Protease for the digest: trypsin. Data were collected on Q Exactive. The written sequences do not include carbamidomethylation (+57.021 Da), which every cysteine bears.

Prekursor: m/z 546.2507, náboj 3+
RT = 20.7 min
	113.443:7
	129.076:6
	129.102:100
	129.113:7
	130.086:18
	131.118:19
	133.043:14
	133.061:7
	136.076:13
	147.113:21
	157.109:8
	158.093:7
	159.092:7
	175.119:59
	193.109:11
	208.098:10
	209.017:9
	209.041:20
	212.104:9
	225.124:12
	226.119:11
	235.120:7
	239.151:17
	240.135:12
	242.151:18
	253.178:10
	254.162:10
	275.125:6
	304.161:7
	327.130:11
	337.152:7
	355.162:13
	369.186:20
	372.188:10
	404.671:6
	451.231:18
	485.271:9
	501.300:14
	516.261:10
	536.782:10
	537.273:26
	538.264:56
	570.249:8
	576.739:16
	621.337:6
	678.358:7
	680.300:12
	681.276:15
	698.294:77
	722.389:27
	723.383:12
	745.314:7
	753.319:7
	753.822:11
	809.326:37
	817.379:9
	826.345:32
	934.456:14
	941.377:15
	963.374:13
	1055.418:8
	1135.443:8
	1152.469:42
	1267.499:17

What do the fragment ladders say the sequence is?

The neutral mass calculated from the precursor m/z 546.2507 and charge 3+ is 1635.730 Da.

Stepping through the y ions from the C-terminus, beginning from water plus a proton (19.018):
y1 175.119: +156.101 = R
y2 304.161: +129.042 = E
y3 451.231: +147.070 = F
y4 538.264: +87.033 = S
y5 698.294: +160.030 = C(+57.02)
y6 826.345: +128.051 = Q
y7 941.377: +115.032 = D
y8 1055.418: +114.041 = N
y9 1152.469: +97.051 = P
y10 1267.499: +115.030 = D
Difference between MH+ and the last y ion: 369.24 = a gap of unknown composition

b series, N-terminal residue first, counted from a proton (1.007):
b2 242.151: +241.144 = a gap that fits L/I + Q (order open)
b4 485.271: +243.120 = a gap that fits D + K, or G + W, or R + S (order open)

b 242.151 plus y 1267.499 differs from the neutral mass plus two protons by 128.09 = K

Together the steps give [gap 241.144]KDPNDQCSFER, with each open stretch written as its mass.

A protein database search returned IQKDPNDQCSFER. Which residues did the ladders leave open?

IQ weighs 241.143, for the gap of 241.144.
Total: 1635.731 Da calculated, 1635.730 Da from the precursor.

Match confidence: 0.99
Peak assignments: 129.113 Imm-R, 133.043 Imm-C(cam), 157.109 y1-H2O, 158.093 y1-NH3, 175.119 y1, 212.104 internal-PN, 225.124 b2-NH3, 226.119 y3^2, 242.151 b2, 304.161 y2, 327.130 internal-DPN, 372.188 internal-QKD, 404.671 y6-H2O^2, 451.231 y3, 485.271 b4, 538.264 y4, 576.739 y9^2, 678.358 b6-H2O, 698.294 y5, 753.319 y12-H2O^2, 753.822 y12-NH3^2, 809.326 y6-NH3, 826.345 y6, 941.377 y7, 1055.418 y8, 1135.443 y9-NH3, 1152.469 y9, 1267.499 y10